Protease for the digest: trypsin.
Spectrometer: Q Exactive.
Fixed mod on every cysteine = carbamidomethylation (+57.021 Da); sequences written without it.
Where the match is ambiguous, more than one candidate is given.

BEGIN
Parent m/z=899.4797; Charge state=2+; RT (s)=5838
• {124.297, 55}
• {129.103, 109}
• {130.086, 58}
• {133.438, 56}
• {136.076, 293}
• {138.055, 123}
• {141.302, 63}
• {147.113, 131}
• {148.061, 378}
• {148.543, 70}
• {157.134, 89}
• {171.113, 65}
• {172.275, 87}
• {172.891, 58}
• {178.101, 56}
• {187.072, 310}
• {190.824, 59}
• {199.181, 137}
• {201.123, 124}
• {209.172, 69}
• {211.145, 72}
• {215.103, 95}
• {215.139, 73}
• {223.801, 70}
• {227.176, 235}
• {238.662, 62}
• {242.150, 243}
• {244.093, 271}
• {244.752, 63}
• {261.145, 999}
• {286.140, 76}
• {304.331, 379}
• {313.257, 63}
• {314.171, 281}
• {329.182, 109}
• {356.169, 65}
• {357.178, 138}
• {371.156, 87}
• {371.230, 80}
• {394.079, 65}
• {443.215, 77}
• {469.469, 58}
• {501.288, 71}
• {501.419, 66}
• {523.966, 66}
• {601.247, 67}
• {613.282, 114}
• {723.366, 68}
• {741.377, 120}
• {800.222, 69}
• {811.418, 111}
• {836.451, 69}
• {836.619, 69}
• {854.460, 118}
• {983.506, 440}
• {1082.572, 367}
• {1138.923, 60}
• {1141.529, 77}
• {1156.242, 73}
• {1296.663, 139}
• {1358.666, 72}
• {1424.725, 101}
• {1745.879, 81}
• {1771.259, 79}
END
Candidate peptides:
1) LLGSPSGEIEVVDAGLLE [0.99]
PTMs: none
Chemical formula: C79H132N18O29
Monoisotopic mass: 1796.9408 Da
Precursor error: +2.3 ppm
Cleavages seen: 10 of 17
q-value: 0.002
Observed mass: 1796.945 Da
Residues whose order the peaks leave open: G3-S4, P5-E8, V12-D13, A14-G15
Fragment annotation: 148.061 -> y1, 199.181 -> a2, 227.176 -> b2, 242.150 -> internal AGL, 244.093 -> internal DAG, 261.145 -> y2, 286.140 -> internal VDA, 314.171 -> internal VVD, 357.178 -> internal DAGL, 371.156 -> internal PSGE, 371.230 -> b4, 443.215 -> internal EVVD, 613.282 -> internal PSGEIE, 723.366 -> b8-H2O, 741.377 -> b8, 836.451 -> b9-H2O, 854.460 -> b9, 983.506 -> b10, 1082.572 -> b11, 1296.663 -> b13, 1424.725 -> b15